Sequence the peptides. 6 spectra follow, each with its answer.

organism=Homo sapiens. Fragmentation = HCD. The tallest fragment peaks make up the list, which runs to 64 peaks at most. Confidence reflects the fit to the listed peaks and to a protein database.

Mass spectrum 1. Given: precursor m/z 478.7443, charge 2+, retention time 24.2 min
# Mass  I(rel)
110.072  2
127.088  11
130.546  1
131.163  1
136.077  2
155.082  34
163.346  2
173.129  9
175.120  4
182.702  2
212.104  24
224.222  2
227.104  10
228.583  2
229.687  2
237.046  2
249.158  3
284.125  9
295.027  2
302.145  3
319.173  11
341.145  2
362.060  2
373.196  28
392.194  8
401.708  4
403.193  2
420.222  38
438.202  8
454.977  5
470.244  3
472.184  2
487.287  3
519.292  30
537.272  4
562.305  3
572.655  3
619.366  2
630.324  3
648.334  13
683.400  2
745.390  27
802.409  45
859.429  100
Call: PGGPEVTGSR
Confidence: 99%
Elemental formula: C39H65N13O15
Bonds covered: 8 of 9
Order taken from the database: G8-S9
Annotated peaks:
| m/z | ion |
|---|---|
| 127.09 | a2 |
| 155.08 | b2 |
| 175.12 | y1 |
| 212.10 | b3 |
| 227.10 | int PE |
| 284.13 | int GPE |
| 302.15 | y3-NH3 |
| 319.17 | y3 |
| 341.15 | int GGPE |
| 373.20 | y7^2+ |
| 401.71 | y8^2+ |
| 403.19 | y4-NH3 |
| 420.22 | y4 |
| 438.20 | b5 |
| 519.29 | y5 |
| 537.27 | b6 |
| 630.32 | y6-H2O |
| 648.33 | y6 |
| 745.39 | y7 |
| 802.41 | y8 |
| 859.43 | y9 |

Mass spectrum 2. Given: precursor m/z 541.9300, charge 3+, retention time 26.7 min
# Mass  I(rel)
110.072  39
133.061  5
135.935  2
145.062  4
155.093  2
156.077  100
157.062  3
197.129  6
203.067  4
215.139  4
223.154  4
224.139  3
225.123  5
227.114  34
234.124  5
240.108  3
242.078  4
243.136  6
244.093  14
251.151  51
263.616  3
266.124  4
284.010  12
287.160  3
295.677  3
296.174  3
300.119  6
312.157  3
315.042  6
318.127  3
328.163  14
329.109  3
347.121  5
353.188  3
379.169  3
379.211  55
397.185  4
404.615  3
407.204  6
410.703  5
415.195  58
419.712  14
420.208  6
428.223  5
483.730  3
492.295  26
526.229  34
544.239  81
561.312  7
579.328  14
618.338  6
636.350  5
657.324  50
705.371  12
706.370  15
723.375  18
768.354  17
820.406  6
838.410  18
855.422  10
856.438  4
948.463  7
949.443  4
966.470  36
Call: LHQLSGSDQLESTAH with an M+1 precursor
Confidence: 90%
Elemental formula: C67H107N21O26
Bonds covered: 13 of 14
Order taken from the database: L1-H2
Annotated peaks:
| m/z | ion |
|---|---|
| 110.07 | immonium H |
| 145.06 | int SG |
| 156.08 | y1 |
| 203.07 | int SD |
| 215.14 | int LE-CO |
| 223.15 | a2 |
| 225.12 | int LE-H2O |
| 227.11 | y2 |
| 243.14 | int LE |
| 244.09 | int DQ |
| 251.15 | b2 |
| 263.62 | y5-H2O^2+ |
| 266.12 | int HQ |
| 328.16 | y3 |
| 347.12 | int SGSD |
| 353.19 | b7-H2O^2+ |
| 379.21 | b3 |
| 397.19 | y4-H2O |
| 410.70 | b8-H2O^2+ |
| 415.20 | y4 |
| 419.71 | b8^2+ |
| 492.30 | b4 |
| 526.23 | y5-H2O |
| 544.24 | y5 |
| 561.31 | b5-H2O |
| 579.33 | b5 |
| 618.34 | b6-H2O |
| 636.35 | b6 |
| 657.32 | y6 |
| 705.37 | b7-H2O |
| 706.37 | b7-H2O M+1 |
| 723.38 | b7 |
| 768.35 | y7-NH3 |
| 820.41 | b8-H2O |
| 838.41 | b8 |
| 948.46 | b9-H2O |
| 949.44 | b9-NH3 |
| 966.47 | b9 |

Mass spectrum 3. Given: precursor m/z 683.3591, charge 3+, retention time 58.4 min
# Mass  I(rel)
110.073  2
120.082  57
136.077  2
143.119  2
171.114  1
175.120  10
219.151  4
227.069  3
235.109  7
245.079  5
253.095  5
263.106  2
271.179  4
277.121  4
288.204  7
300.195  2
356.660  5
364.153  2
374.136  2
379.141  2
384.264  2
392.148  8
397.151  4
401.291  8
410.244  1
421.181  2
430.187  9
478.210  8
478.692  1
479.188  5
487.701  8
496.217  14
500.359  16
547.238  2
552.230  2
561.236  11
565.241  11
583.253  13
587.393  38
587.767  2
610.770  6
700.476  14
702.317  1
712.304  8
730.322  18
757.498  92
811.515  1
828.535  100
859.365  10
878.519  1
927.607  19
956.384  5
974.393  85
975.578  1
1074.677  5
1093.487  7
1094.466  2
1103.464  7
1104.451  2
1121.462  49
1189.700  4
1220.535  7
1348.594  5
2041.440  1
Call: HDGSVSFEDFVAGLSVILR
Confidence: 99%
Elemental formula: C92H142N24O29
Bonds covered: 16 of 18
Order taken from the database: H1-D2, G3-S4
Annotated peaks:
| m/z | ion |
|---|---|
| 110.07 | immonium H |
| 120.08 | immonium F |
| 143.12 | int VA-CO |
| 171.11 | int VA |
| 175.12 | y1 |
| 227.07 | int ED-H2O |
| 235.11 | int SF |
| 245.08 | int ED |
| 253.10 | b2 |
| 263.11 | int DF |
| 271.18 | y2-NH3 |
| 277.12 | int FE |
| 288.20 | y2 |
| 300.20 | int LSV |
| 356.66 | b7-H2O^2+ |
| 364.15 | int SFE |
| 374.14 | int FED-H2O |
| 379.14 | b4-H2O |
| 384.26 | y3-NH3 |
| 392.15 | int FED |
| 397.15 | b4 |
| 401.29 | y3 |
| 421.18 | b8-H2O^2+ |
| 430.19 | b8^2+ |
| 478.21 | b5-H2O |
| 478.69 | b9-H2O^2+ |
| 487.70 | b9^2+ |
| 496.22 | b5 |
| 500.36 | y4 |
| 552.23 | b10-H2O^2+ |
| 561.24 | b10^2+ |
| 565.24 | b6-H2O |
| 583.25 | b6 |
| 587.39 | y5 |
| 610.77 | b11^2+ |
| 700.48 | y6 |
| 730.32 | b7 |
| 757.50 | y7 |
| 811.52 | y8-NH3 |
| 828.54 | y8 |
| 859.37 | b8 |
| 927.61 | y9 |
| 956.38 | b9-H2O |
| 974.39 | b9 |
| 1074.68 | y10 |
| 1121.46 | b10 |
| 1189.70 | y11 |
| 1220.54 | b11 |
| 1348.59 | b13 |

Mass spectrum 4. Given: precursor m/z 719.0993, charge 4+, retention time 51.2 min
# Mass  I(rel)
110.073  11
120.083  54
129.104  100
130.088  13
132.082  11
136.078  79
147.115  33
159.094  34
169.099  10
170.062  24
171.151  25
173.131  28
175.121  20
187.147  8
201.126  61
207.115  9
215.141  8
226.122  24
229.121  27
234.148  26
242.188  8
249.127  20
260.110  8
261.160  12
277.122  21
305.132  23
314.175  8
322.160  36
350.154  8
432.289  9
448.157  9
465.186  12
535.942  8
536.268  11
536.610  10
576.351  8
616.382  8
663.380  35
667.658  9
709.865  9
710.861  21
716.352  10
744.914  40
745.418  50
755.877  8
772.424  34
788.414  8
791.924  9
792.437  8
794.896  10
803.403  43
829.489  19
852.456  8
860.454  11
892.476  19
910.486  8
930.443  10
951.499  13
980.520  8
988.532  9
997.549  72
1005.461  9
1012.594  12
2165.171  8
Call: GKWYDLEYSNEYSLKPQPQDVVSK
Confidence: 90%
Elemental formula: C131H193N31O42
Bonds covered: 7 of 23
Order taken from the database: G1-E11, S13-K15, P16-Q17, P18-D20
Annotated peaks:
| m/z | ion |
|---|---|
| 129.10 | y1-H2O |
| 130.09 | y1-NH3 |
| 136.08 | immonium Y |
| 147.12 | y1 |
| 159.09 | immonium W |
| 169.10 | b2-NH3 |
| 234.15 | y2 |
| 314.18 | int DVV |
| 432.29 | y4 |
| 465.19 | int WYD |
| 663.38 | y12^2+ |
| 744.91 | y13^2+ |
| 745.42 | y13^2+ M+1 |
| 772.42 | y7 |
| 930.44 | b15-NH3^2+ |
| 980.52 | y9-NH3 |
| 997.55 | y9 |

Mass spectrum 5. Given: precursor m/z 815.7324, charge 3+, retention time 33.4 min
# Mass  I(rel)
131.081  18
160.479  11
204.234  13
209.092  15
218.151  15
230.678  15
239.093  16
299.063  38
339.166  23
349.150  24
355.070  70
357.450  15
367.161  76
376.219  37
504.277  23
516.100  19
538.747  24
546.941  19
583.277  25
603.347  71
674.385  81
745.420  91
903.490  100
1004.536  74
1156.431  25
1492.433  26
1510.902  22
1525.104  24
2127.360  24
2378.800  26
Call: EPASPPETTTTAQETSAAAVQGTAK with an M+1 precursor
Confidence: 90%
Elemental formula: C101H166N28O42
Bonds covered: 8 of 24
Order taken from the database: E1-E14, S16-A17, G22-T23, A24-K25
Annotated peaks:
| m/z | ion |
|---|---|
| 209.09 | b2-H2O |
| 218.15 | y2 |
| 367.16 | b4-H2O |
| 376.22 | y4 |
| 504.28 | y5 |
| 603.35 | y6 |
| 674.39 | y7 |
| 745.42 | y8 |
| 903.49 | y10 |
| 1004.54 | y11 |

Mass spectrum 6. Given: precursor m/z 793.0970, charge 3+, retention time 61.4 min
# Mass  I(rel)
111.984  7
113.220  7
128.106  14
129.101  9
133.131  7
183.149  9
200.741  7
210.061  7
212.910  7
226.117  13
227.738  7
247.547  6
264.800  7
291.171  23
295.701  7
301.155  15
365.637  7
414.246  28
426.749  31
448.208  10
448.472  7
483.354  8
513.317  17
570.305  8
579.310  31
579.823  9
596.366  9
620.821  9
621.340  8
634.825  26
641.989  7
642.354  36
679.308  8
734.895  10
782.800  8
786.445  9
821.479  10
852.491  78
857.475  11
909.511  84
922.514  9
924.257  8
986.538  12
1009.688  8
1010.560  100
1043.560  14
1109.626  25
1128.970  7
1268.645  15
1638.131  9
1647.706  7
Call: [Acetyl]-IYEKPLAEGPQVTGPIEVPAAR
Confidence: 99%
Elemental formula: C108H173N27O33
Bonds covered: 10 of 21
Order taken from the database: I1-E3, K4-L6, E8-Q11, P15-I16, P19-R22
Annotated peaks:
| m/z | ion |
|---|---|
| 128.11 | a1 |
| 226.12 | int PQ |
| 291.17 | a2 |
| 301.16 | b2-H2O |
| 414.25 | y4 |
| 426.75 | y8^2+ |
| 448.21 | b3 |
| 513.32 | y5 |
| 634.83 | b11^2+ |
| 642.35 | y6 |
| 734.90 | b13^2+ |
| 786.45 | b6 |
| 852.49 | y8 |
| 857.48 | b7 |
| 909.51 | y9 |
| 1010.56 | y10 |
| 1109.63 | y11 |
| 1268.65 | b11 |